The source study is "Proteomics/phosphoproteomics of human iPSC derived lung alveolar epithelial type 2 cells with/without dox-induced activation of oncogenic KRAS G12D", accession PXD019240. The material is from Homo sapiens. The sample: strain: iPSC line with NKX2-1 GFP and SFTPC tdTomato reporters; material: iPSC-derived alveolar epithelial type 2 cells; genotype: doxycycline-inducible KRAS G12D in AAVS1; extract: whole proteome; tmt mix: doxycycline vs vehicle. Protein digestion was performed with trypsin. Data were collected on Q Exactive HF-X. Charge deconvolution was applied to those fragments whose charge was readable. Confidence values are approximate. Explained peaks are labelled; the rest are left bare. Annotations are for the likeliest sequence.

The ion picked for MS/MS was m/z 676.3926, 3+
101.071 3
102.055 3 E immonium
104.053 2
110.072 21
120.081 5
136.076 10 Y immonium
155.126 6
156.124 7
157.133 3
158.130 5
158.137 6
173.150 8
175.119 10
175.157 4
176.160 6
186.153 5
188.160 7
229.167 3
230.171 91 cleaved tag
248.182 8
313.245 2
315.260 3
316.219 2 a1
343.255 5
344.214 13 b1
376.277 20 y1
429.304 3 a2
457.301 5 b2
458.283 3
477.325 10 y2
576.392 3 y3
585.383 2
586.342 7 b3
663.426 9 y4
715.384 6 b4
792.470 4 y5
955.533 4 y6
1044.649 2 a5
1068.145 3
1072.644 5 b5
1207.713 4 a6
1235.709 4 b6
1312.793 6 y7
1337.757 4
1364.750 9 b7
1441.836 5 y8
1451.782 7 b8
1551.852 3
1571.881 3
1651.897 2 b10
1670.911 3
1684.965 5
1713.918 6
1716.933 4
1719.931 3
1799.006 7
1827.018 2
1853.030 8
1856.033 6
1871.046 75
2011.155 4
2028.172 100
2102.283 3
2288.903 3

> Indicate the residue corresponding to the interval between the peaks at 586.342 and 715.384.
That is a gap of 129.042, so it matches glutamate (E) (residue mass 129.043).

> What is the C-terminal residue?
K (lysine).

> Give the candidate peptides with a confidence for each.
[TMT6plex]-NLEEK[TMT6plex]YESVTK[TMT6plex] 99%

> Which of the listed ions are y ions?
y1, y2, y3, y4, y5, y6, y7 and y8.

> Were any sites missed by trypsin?
Yes, 1: after K5.

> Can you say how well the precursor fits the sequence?
Theory gives m/z 676.3924; the error is then +0.2 ppm.

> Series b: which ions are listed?
b1, b2, b3, b4, b5, b6, b7, b8 and b10.